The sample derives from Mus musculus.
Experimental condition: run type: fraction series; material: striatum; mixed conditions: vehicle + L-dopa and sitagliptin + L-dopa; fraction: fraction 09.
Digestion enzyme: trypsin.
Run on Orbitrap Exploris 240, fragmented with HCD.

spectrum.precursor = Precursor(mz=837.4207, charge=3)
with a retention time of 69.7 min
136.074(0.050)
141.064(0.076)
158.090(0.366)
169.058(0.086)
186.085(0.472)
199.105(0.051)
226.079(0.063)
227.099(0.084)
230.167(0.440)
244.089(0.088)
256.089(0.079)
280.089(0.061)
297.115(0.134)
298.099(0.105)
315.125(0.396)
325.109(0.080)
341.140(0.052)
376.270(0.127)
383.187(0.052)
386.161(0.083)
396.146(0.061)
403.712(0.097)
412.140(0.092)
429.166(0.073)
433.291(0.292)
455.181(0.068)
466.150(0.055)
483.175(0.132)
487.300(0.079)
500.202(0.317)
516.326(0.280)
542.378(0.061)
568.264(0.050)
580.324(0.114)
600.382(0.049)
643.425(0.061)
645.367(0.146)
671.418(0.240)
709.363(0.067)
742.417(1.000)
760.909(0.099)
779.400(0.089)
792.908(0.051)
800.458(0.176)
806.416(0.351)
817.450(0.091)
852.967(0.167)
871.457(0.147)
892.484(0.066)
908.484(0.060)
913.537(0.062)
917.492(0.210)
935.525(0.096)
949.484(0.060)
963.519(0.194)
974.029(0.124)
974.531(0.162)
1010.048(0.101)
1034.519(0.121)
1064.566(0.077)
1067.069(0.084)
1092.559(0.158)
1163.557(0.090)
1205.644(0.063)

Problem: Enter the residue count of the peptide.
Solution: 18 residues long.

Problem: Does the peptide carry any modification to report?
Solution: Yes; a TMT 6/10/11-plex tag on K10, oxidation on M16 and a TMT 6/10/11-plex tag on K18.

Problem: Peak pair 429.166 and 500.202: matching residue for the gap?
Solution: The spacing comes out at 71.036. That corresponds to alanine (A), residue mass 71.037.

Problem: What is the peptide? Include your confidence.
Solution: NAENAIEALK[TMT6plex]EYEPEM[Oxidation]GK[TMT6plex] - 99%

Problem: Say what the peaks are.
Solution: 136.074 [Y immonium] | 158.090 [a2] | 169.058 [b2-NH3] | 186.085 [b2] | 230.167 [cleaved tag] | 297.115 [b3-H2O] | 298.099 [b3-NH3] | 315.125 [b3] | 376.270 [y1] | 386.161 [internal AENA] | 403.712 [y5++] | 412.140 [b4-NH3] | 429.166 [b4] | 433.291 [y2] | 483.175 [b5-NH3] | 500.202 [b5] | 516.326 [y3-CH4SO] | 542.378 [internal ALK[TMT6plex]] | 580.324 [y3] | 600.382 [internal LK[TMT6plex]E] | 645.367 [y4-CH4SO] | 671.418 [internal EALK[TMT6plex]] | 709.363 [y4] | 742.417 [y5-CH4SO] | 760.909 [y9-CH4SO++] | 779.400 [b12-H2O++] | 792.908 [y9++] | 806.416 [y5] | 871.457 [y6-CH4SO] | 917.492 [y12-CH4SO++] | 949.484 [y12++] | 1034.519 [y7-CH4SO] | 1163.557 [y8-CH4SO]

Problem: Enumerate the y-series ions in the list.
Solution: y1, y2, y3, y4, y5, y9 and y12.

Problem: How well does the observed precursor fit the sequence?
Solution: Calculated m/z: 837.4331; error: -14.9 ppm.